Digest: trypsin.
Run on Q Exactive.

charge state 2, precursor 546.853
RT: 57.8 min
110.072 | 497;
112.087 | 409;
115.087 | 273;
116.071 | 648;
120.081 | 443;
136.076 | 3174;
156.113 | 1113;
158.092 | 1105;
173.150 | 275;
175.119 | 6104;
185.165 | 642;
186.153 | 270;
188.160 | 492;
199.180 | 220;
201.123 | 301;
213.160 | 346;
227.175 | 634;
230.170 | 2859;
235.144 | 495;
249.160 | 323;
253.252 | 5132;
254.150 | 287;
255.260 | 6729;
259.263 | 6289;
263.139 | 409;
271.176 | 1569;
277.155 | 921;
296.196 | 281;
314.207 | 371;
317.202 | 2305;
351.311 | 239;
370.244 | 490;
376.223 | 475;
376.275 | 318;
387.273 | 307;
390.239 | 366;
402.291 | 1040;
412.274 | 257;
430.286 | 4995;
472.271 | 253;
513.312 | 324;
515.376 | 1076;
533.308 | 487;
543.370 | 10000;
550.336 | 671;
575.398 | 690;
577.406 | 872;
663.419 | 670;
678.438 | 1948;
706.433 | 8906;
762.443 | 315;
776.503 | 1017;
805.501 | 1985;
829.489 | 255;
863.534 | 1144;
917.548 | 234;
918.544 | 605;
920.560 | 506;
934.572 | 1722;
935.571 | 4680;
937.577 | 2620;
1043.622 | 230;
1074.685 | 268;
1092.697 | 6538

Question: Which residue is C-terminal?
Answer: Arginine, R.

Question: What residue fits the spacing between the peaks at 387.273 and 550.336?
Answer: A residue mass of 163.063, that of tyrosine (Y), matches the observed gap of 163.063.

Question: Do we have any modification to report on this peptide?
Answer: Yes, record a TMT 6/10/11-plex tag on the N-terminus.

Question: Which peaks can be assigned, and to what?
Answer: imm. R-NH3 (112.087), imm. Y (136.076), y1-NH3 (158.092), y1 (175.119), VI-CO internal (185.165), LL-CO internal (199.180), VI internal (213.160), LL internal (227.175), whole tag (230.170), YV-CO internal (235.144), LY-CO internal (249.160), YV internal (263.139), y2-NH3 (271.176), LY internal (277.155), b1 (317.202), y3-NH3 (370.244), LYV internal (376.223), y3 (387.273), LLY internal (390.239), a2 (402.291), b2-H2O (412.274), b2 (430.286), a3 (515.376), y4-NH3 (533.308), b3 (543.370), y4 (550.336), y5 (663.419), a4 (678.438), b4 (706.433), y6 (776.503), b5 (805.501), precursor (1092.697)

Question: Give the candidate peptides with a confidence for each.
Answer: (tmt)-SLLYVIR
Posterior probability: 99%

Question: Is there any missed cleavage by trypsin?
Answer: No, none.

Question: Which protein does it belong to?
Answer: Legumin B (LEGB, P14594, Pisum sativum), residues 231 to 237; the same sequence is also encoded elsewhere (other genes: 7).

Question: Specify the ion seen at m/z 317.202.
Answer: m/z 317.202 is b1: the first residue (S), charge 1+.

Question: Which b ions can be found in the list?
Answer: b1, b2, b3, b4 and b5.